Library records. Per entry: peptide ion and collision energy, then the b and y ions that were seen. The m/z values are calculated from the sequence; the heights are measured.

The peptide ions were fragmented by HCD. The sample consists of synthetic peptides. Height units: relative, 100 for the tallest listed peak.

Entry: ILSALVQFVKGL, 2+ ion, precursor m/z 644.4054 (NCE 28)
132.102 = 8 [y1]
189.123 = 8 [y2]
227.175 = 68 [b2]
314.207 = 16 [b3]
317.218 = 65 [y3]
385.245 = 36 [b4]
416.287 = 12 [y4]
498.329 = 15 [b5]
563.355 = 23 [y5]
597.397 = 7 [b6]
691.414 = 48 [y6]
790.482 = 60 [y7]
903.566 = 25 [y8]
971.592 = 4 [b9]
974.603 = 15 [y9]
1061.635 = 100 [y10]
1174.719 = 13 [y11]

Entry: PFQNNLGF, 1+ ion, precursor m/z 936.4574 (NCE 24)
373.187 = 9 [b3]
487.230 = 27 [b4]
601.273 = 31 [b5]
692.336 = 26 [y6]
714.357 = 100 [b6]
771.378 = 9 [b7]

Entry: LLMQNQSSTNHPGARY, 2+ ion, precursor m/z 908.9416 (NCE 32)
227.175 = 28 [b2]
338.182 = 2 [y2]
358.216 = 4 [b3]
409.219 = 4 [y3]
466.241 = 9 [y4]
486.274 = 2 [b4]
563.294 = 100 [y5]
600.317 = 5 [b5]
666.308 = 6 [y12²⁺]
700.353 = 20 [y6]
728.376 = 2 [b6]
730.337 = 10 [y13²⁺]
795.858 = 29 [y14²⁺]
814.395 = 10 [y7]
815.408 = 4 [b7]
818.405 = 2 [b15²⁺]
852.400 = 5 [y15²⁺]
915.443 = 9 [y8]
1002.475 = 22 [y9]
1003.488 = 7 [b9]
1089.507 = 34 [y10]
1217.566 = 15 [y11]
1254.590 = 14 [b11]
1331.609 = 23 [y12]
1459.667 = 8 [y13]
1590.708 = 4 [y14]

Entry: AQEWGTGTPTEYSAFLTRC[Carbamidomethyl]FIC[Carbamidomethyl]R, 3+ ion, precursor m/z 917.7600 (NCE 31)
175.119 = 10 [y1]
200.103 = 68 [b2]
329.146 = 46 [b3]
335.150 = 3 [y2]
515.225 = 7 [b4]
572.246 = 5 [b5]
595.302 = 3 [y4]
715.855 = 4 [y11²⁺]
730.315 = 3 [b7]
797.387 = 14 [y12²⁺]
861.908 = 4 [y13²⁺]
912.432 = 9 [y14²⁺]
960.958 = 99 [y15²⁺]
1011.482 = 16 [y16²⁺]
1012.482 = 13 [y7]
1039.993 = 54 [y17²⁺]
1090.517 = 34 [y18²⁺]
1119.028 = 100 [y19²⁺]
1212.067 = 54 [y20²⁺]
1276.589 = 28 [y21²⁺]

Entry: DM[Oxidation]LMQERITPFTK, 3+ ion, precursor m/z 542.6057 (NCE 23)
147.113 = 2 [y1]
248.160 = 1 [y2]
263.070 = 28 [b2]
376.154 = 8 [b3]
431.761 = 2 [y7²⁺]
460.702 = 1 [b7²⁺]
492.282 = 4 [y4]
496.282 = 5 [y8²⁺]
507.194 = 1 [b4]
560.311 = 17 [y9²⁺]
567.768 = 1 [b9²⁺]
593.329 = 2 [y5]
625.832 = 50 [y10²⁺]
682.374 = 100 [y11²⁺]
706.413 = 1 [y6]
755.891 = 1 [y12²⁺]

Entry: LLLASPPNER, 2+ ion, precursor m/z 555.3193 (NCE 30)
175.119 = 4 [y1]
227.175 = 99 [b2]
306.659 = 16 [y5²⁺]
340.259 = 30 [b3]
350.175 = 16 [y6²⁺]
411.297 = 6 [b4]
442.235 = 1 [y8²⁺]
498.329 = 4 [b5]
498.777 = 1 [y9²⁺]
515.257 = 13 [y4]
612.310 = 96 [y5]
699.342 = 92 [y6]
770.379 = 100 [y7]
883.463 = 93 [y8]
996.547 = 4 [y9]